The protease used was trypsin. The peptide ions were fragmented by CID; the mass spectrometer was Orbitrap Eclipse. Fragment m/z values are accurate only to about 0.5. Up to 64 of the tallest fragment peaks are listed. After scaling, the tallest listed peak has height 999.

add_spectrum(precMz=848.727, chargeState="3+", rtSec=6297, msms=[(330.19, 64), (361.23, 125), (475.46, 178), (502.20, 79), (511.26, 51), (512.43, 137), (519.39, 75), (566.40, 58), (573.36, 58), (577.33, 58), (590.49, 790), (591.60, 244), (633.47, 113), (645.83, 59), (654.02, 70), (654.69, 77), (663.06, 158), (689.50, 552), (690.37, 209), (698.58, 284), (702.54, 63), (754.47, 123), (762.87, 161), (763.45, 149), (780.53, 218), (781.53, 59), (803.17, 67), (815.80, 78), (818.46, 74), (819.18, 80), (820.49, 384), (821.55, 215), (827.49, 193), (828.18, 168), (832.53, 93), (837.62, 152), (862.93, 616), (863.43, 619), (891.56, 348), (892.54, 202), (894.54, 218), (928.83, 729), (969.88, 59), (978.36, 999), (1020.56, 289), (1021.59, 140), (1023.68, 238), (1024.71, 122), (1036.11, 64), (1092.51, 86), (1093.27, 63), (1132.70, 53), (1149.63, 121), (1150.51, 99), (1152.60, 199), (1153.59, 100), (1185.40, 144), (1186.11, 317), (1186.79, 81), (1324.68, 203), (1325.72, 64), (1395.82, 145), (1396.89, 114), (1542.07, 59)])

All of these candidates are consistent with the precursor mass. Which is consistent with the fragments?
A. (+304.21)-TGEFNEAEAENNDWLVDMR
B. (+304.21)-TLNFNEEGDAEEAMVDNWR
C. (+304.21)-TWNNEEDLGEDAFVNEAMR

Candidate B.

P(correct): 99%
Annotation: b15²⁺ at 978.36 | y4 at 590.49 | b14²⁺ at 928.83 | b13²⁺ at 862.93 | y5 at 689.50 | y6 at 820.49 | y7 at 891.56 | y8 at 1020.56 | b10²⁺ at 698.58 | y4 M+1 at 591.60 | b6 at 1023.68 | b5 at 894.54 | b4 at 780.53 | y6 M+1 at 821.55 | y5 M+1 at 690.37 | b9 at 1324.68 | y7 M+1 at 892.54 | b7 at 1152.60 | b12²⁺ at 827.49 | y3 at 475.46 | b11²⁺ at 762.87 | b9²⁺ at 663.06 | b10 at 1395.82 | y8 M+1 at 1021.59 | b6²⁺ at 512.43 | y2 at 361.23 | b6 M+1 at 1024.71 | y9 at 1149.63 | b10 M+1 at 1396.89 | b3 at 633.47 | b7 M+1 at 1153.59 | y9 M+1 at 1150.51 | b17²⁺ at 1092.51 | b2 at 519.39 | b12-H2O²⁺ at 818.46 | b9-H2O²⁺ at 654.02 | b9 M+1 at 1325.72 | b4 M+1 at 781.53 | y4-NH3 at 573.36 | y9-H2O²⁺ at 566.40